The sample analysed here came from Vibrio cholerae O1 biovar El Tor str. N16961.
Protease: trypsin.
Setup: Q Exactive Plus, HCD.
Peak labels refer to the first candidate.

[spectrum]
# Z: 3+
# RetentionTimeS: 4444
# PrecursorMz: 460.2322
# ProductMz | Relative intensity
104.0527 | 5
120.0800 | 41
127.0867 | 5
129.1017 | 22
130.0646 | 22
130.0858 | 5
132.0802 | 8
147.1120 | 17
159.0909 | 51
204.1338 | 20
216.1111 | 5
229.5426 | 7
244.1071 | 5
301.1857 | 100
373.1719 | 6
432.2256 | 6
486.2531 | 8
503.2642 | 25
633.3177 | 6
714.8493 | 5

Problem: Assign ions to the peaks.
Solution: y1 +K at 147.1120; y2 +G at 204.1338; y3 +P at 301.1857; y4 +M at 432.2256; y5 +A at 503.2642; b3 +DKE at 373.1719; b4 +L at 486.2531; b5 +F at 633.3177; y1-18 at 129.1017; y1-17 at 130.0858; internal GW-28 at 216.1111; internal GW at 244.1071; M immonium at 104.0527; F immonium at 120.0800; W immonium at 159.0909

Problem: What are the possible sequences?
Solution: DKELFGWAMPGK (near certain, 99%)